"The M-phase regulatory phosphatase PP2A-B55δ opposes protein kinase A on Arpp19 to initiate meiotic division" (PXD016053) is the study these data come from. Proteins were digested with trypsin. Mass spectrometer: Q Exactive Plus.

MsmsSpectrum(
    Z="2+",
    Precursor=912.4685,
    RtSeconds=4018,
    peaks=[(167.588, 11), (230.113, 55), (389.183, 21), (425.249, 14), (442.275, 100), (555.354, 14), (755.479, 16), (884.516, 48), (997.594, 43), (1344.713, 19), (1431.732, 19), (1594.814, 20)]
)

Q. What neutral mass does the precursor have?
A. 1822.922 Da, found by subtracting 1.00728 from the m/z and multiplying the difference by 2.

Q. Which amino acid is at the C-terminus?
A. Residue: arginine (R).

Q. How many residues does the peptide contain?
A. Its length is 16 residues.

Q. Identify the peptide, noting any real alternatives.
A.
1. TQYSSEMLESLLPGIR | 0.99

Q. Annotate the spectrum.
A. 230.113: b2, 425.249: y4-NH3, 442.275: y4, 555.354: y5, 755.479: y7, 884.516: y8, 997.594: y9, 1344.713: y12, 1431.732: y13, 1594.814: y14

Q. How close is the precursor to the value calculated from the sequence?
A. Using the theoretical m/z of 912.4640, one obtains an error of +4.9 ppm.

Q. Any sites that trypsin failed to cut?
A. It has none.

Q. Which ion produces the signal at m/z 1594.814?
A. That's y14 at m/z 1594.814, in other words the last 14 residues (YSSEMLESLLPGIR), charge 1+.

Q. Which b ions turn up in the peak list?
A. b2.